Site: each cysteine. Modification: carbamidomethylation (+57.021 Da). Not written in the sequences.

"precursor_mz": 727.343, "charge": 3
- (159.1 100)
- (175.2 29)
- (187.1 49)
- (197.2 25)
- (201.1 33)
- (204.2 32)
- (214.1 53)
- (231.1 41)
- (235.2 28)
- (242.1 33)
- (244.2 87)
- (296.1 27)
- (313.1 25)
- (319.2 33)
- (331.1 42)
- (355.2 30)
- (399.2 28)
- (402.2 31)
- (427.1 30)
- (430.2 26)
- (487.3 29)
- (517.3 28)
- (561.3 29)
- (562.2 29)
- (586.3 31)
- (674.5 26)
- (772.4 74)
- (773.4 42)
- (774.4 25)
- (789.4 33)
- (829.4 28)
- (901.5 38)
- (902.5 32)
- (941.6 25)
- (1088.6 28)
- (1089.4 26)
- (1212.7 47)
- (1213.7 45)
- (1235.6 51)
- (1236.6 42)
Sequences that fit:
* EEWAGSDAVFDALDINKDGK [90%]
PTMs: none; Chemical formula: C95H142N24O35; Calculated mass: 2179.0069 Da; Explained intensity: 47%; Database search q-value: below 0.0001; Protein: Transaldolase (tal, Q119R0); Taxon: Trichodesmium erythraeum; Precursor neutral mass: 2179.007 Da; Stretches of unproven order: E1-V9, N16-K17, G19-K20
Fragment assignments:
  159.1 imm. W
  187.1 y2-17
  204.2 y2
  231.1 a2
  319.2 y3
  427.1 b3-18
  430.2 y4-17
  487.3 y9^2
  561.3 y5
  674.5 y6
  772.4 y7-17
  773.4 y7-17+i
  789.4 y7
  902.5 y8
  1088.6 y10
  1235.6 y11
  1236.6 y11+i

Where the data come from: Sample source (organism): Trichodesmium erythraeum IMS101. Enzymatic digestion was performed using trypsin. Recorded on Orbitrap Fusion. Fragment masses are of low resolution, good to about 0.5 m/z.